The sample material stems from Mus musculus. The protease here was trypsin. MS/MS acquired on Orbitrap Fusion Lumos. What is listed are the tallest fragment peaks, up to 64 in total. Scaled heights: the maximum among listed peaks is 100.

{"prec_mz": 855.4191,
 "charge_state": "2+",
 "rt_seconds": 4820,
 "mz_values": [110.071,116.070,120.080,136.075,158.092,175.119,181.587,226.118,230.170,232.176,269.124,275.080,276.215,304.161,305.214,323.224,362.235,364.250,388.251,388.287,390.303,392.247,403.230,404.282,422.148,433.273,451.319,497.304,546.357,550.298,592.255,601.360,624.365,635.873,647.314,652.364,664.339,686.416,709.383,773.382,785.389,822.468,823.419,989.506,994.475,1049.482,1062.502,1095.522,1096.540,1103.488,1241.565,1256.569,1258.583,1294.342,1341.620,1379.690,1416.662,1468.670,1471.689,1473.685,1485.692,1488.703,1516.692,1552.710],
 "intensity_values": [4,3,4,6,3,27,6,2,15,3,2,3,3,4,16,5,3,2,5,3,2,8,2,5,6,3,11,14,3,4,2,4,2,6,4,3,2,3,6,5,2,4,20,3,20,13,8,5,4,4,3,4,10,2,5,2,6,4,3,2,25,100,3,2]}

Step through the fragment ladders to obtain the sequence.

With a charge of 2+, the precursor at m/z 855.4191 amounts to 1708.824 Da as a neutral molecule.

Take water plus a proton (19.018) as the start and read the y series from the C-terminus:
y1 175.119: +156.101 = R
y2 304.161: +129.042 = E
y3 403.230: +99.069 = V
y4 550.298: +147.068 = F
y5 664.339: +114.041 = N
y? 994.475: +330.136 = a stretch of undetermined residues
y? 1095.522: +101.047 = T
y? 1258.583: +163.061 = Y
From the end of the y ladder to the whole peptide (MH+): 451.25 = M(+15.99) with the terminal +304.21

That gives (+304.21)-M(+15.99)YT{330.136}NFVER; these steps do not settle the rest.

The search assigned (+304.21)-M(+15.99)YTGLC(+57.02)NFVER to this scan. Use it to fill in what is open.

The gap of 330.136 is GLC(+57.02), calculated 330.136.
The whole peptide comes to 1708.824 Da, against 1708.824 measured.

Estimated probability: 99%
Explained peaks:
mz,ion
120.080,immonium F
136.075,immonium Y
158.092,y1-NH3
175.119,y1
304.161,y2
305.214,intact tag
403.230,y3
422.148,int. C(+57.02)NF
550.298,y4
647.314,y5-NH3
652.364,b3-CH4SO
664.339,y5
709.383,b4-CH4SO
773.382,b4
822.468,b5-CH4SO
823.419,prec-CH4SO^2+
994.475,y8
1095.522,y9
1096.540,b7-CH4SO
1241.565,y10-NH3
1258.583,y10